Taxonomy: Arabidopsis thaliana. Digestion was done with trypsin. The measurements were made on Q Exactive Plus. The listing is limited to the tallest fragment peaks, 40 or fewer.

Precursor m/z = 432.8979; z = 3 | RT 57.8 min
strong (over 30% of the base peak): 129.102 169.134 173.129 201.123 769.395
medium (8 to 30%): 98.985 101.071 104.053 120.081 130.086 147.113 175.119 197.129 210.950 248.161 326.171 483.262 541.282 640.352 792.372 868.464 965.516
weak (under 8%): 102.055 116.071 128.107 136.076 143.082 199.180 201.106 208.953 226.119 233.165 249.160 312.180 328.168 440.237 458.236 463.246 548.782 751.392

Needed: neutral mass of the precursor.
1295.672 Da = 3 × (m/z − 1.00728).

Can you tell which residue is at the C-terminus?
That is arginine (R).

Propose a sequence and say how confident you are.
1. TVMPVEVTQHR (99%)

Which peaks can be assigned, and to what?
m/z 173.129: a2
m/z 769.395: y6
m/z 201.123: b2
m/z 169.134: PV-CO internal
m/z 104.053: Imm-M
m/z 483.262: y8++
m/z 541.282: y4
m/z 640.352: y5
m/z 175.119: y1
m/z 868.464: y7
m/z 197.129: PV internal
m/z 101.071: Imm-Q
m/z 326.171: PVE internal
m/z 965.516: y8
m/z 328.168: VMP internal
m/z 548.782: y9++
m/z 102.055: Imm-E
m/z 440.237: y3
m/z 312.180: y2

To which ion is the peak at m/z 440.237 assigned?
The peak at m/z 440.237 belongs to y3, i.e. the last 3 residues (QHR), charge 1+.

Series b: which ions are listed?
b2.

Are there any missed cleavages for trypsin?
Zero.